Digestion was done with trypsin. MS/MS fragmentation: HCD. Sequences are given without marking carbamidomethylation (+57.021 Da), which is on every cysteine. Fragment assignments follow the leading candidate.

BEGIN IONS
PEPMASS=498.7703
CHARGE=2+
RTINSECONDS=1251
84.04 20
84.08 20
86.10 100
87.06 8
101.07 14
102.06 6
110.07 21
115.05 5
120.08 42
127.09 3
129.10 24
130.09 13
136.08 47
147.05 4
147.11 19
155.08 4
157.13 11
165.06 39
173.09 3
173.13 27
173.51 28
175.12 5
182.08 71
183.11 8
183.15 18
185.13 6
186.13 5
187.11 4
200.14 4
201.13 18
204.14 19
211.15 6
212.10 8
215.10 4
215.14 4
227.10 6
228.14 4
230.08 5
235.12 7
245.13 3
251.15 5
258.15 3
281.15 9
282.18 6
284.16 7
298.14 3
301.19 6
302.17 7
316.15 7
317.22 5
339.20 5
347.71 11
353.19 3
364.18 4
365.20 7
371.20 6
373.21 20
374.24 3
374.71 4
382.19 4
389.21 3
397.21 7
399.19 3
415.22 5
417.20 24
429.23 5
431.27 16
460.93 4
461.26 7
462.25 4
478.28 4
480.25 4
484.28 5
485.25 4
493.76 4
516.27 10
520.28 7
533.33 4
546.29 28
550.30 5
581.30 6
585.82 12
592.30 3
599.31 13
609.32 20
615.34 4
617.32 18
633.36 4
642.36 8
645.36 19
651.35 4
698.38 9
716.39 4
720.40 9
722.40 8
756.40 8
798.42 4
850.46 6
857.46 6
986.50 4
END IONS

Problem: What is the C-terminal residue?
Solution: Tyrosine, written Y.

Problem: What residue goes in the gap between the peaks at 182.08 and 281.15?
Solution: The two peaks differ by 99.07; this matches valine (V), residue mass 99.07.

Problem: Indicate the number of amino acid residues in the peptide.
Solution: The peptide has 9 residues.

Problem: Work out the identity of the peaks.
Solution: y1 +Y at 182.08 | y2 +V at 281.15 | b2 +TV at 201.13 | b3 +T at 302.17 | b4 +S at 389.21 | b6 +LD at 617.32 | b7 +V at 716.39 | b2-H2O at 183.11 | b3-H2O at 284.16 | b4-H2O at 371.20 | b5-H2O at 484.28 | b6-H2O at 599.31 | b7-H2O at 698.38 | a2 at 173.13 | internal SLD-H2O at 298.14 | internal SLD at 316.15 | internal SLDV at 415.22 | internal TSLD at 417.20 | L/I immonium at 86.10 | Y immonium at 136.08

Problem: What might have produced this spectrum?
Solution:
1) TVTSLDVVY	very high, 99%

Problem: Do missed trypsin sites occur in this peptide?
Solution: Missed cleavages: none.

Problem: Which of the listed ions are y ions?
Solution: y1 and y2.

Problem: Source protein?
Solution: Histone H4 (HHF1, P02309), residues 81 to 89.

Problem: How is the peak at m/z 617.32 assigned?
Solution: The ion at m/z 617.32 is b6, corresponding to the first 6 residues (TVTSLD), charge 1+.